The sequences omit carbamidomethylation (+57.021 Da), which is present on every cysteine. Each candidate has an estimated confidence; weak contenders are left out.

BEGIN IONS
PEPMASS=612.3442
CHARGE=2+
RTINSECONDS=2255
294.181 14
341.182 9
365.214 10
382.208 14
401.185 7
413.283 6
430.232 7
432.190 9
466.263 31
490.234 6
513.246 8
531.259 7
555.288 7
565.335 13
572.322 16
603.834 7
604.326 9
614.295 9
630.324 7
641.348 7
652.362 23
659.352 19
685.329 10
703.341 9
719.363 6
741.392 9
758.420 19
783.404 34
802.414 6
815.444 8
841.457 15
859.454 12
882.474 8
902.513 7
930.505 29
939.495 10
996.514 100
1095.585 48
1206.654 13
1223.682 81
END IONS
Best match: KVGGVMSVTAFK (confident)
Formula: C55H94N14O15S
Precursor error: -0.4 ppm
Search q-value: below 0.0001
Residues the ladder does not order: F11-K12
Identified fragments: 294.181 = y2, 365.214 = y3, 430.232 = b9^2+, 466.263 = y4, 555.288 = b6-NH3, 565.335 = y5, 572.322 = b6, 603.834 = prec-NH3^2+, 641.348 = b7-H2O, 652.362 = y6, 659.352 = b7, 741.392 = b8-NH3, 758.420 = b8, 783.404 = y7, 841.457 = b9-H2O, 882.474 = y8, 902.513 = a10, 930.505 = b10, 939.495 = y9, 996.514 = y10, 1095.585 = y11, 1223.682 = prec

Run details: enzyme=trypsin. The mass spectrometer was timsTOF Pro.